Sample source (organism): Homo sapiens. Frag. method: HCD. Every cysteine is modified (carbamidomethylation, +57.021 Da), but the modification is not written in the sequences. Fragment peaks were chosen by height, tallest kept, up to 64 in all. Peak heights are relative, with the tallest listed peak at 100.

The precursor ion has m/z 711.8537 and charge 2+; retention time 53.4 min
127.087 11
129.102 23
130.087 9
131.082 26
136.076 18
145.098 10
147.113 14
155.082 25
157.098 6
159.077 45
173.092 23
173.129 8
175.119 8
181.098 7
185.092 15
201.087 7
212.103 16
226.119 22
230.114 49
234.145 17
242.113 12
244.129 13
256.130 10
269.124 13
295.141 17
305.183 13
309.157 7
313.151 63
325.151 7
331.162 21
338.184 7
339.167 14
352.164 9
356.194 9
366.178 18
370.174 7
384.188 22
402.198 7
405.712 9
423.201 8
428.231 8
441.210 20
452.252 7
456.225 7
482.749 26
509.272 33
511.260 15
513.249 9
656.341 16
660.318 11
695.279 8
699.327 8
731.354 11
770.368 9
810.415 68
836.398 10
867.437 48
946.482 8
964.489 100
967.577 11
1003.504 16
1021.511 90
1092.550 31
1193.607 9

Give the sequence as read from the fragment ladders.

The neutral mass calculated from the precursor m/z 711.8537 and charge 2+ is 1421.693 Da.

y ions in order from the C-terminus, measured from water plus a proton (19.018):
y1 147.113: +128.095 = K
y2 234.145: +87.032 = S
y3 305.183: +71.038 = A
y4 452.252: +147.069 = F
y5 509.272: +57.020 = G
y6 656.341: +147.069 = F
y8 810.415: +154.074 = a gap (could be G + P, in either order)
y9 867.437: +57.022 = G
y10 964.489: +97.052 = P
y11 1021.511: +57.022 = G
y12 1092.550: +71.039 = A
y13 1193.607: +101.057 = T
Intact peptide (MH+) less the final y ion: 229.09 = a gap (could be Q + T, in either order)

For the b series, read from the N-terminus and start from a proton (1.007):
b2 159.077: +158.070 = a gap (could be A + S, or G + T, in either order)
b3 230.114: +71.037 = A
b4 331.162: +101.048 = T
b5 402.198: +71.036 = A

Putting the steps together: [gap 158.070]ATAGPG[gap 154.074]FGFASK. This is not a full sequence.

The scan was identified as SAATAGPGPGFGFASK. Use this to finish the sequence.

158.070: SA, 158.069 by calculation
154.074: PG, 154.074 by calculation
Total: 1421.694 Da calculated, 1421.693 Da from the precursor.

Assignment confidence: confident
Annotation:
y10	964.489
y11	1021.511
y8	810.415
b4-H2O	313.151
b3	230.114
y9	867.437
b2	159.077
y5	509.272
y12	1092.550
y10 2+	482.749
a2	131.082
int(GP)	155.082
int(AT)	173.092
y1-H2O	129.102
b5-H2O	384.188
int(AGP)	226.119
b4	331.162
b6-H2O	441.210
y2	234.145
b3-H2O	212.103
y6	656.341
y11-H2O	1003.504
y11 2+	511.260
y1	147.113
y3	305.183
int(AAT)	244.129
int(GP-CO)	127.087
int(AT-CO)	145.098
y1-NH3	130.087
y13	1193.607
int(PGPGFG)	513.249
y8 2+	405.712
int(FGF)	352.164
y10-H2O	946.482
int(FGFA)	423.201
y4	452.252
int(GPGP)	309.157
b5	402.198
int(PGPGF)	456.225